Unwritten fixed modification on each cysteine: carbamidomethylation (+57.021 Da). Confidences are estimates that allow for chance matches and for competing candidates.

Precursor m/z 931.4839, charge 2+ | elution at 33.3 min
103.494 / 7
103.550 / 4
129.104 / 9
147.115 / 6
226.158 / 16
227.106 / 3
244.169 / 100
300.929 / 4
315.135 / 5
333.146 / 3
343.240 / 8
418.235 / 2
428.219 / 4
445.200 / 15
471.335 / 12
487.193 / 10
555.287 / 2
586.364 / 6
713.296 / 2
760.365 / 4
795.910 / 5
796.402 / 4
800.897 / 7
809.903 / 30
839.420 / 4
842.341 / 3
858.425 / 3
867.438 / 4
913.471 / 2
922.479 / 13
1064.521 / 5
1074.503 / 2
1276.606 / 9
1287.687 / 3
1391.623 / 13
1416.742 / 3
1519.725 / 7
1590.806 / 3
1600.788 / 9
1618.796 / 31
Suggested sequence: SGSTIETTMRPDDKVPK
ID confidence: 99%
Mods: none; Chemical formula: C77H132N22O29S; Mass error: +15.1 ppm; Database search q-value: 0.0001; Source protein: Elongation factor P (efp, A0A1D2LCJ3); Location: 46-62; Order not fixed by the main ion series: S1-T4, T7-R10, P11-D12
Peak assignments: y1-H2O 129.10; y1 147.12; y2-H2O 226.16; y2 244.17; b4-H2O 315.14; b4 333.15; y3 343.24; b5-H2O 428.22; y4 471.34; internal-PDDKV 555.29; y5 586.36; b14^2 760.37; b15-H2O^2 800.90; b15^2 809.90; b16^2 858.43; precursor-H2O^2 922.48; b10 1064.52; b12 1276.61; y11 1287.69; b13 1391.62; y12 1416.74; b14 1519.73; a15 1590.81; b15-H2O 1600.79; b15 1618.80

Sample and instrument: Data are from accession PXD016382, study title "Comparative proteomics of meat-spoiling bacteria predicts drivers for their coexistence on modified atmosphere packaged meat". Protein digestion was performed with trypsin. How were the spectra acquired? On Q Exactive HF-X, using HCD.